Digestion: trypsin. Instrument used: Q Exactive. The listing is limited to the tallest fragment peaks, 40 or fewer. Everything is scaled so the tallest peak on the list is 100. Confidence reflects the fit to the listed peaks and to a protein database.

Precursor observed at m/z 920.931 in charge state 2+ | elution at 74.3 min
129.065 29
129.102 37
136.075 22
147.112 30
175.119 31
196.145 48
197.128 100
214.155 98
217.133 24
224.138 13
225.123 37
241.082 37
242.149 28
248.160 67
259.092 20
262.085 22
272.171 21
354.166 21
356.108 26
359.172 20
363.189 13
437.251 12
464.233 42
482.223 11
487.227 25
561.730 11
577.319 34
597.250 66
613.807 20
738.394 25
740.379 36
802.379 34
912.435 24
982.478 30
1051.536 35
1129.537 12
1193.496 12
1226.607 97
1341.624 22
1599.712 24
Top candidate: QIEEDPFNQYLTDTK
Est. probability: 0.99
PTMs: none
Molecular formula: C81H121N19O30
Explained intensity: 65%
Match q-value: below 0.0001
Neutral mass: 1839.847 Da
Order not fixed by the main ion series: Q1-I2, N8-Q9
Annotation: {"129.10": "y1-18", "136.08": "Imm-Y", "147.11": "y1", "214.16": "a2", "224.14": "b2-18", "225.12": "b2-17", "241.08": "internal EE-18", "242.15": "b2", "248.16": "y2", "259.09": "internal EE", "354.17": "b3-17", "359.17": "internal PFN", "363.19": "y3", "464.23": "y4", "482.22": "b4-18", "487.23": "internal PFNQ", "577.32": "y5", "597.25": "b5-18", "613.81": "y10^2+", "740.38": "y6", "982.48": "y8", "1129.54": "y9", "1226.61": "y10", "1341.62": "y11", "1599.71": "y13"}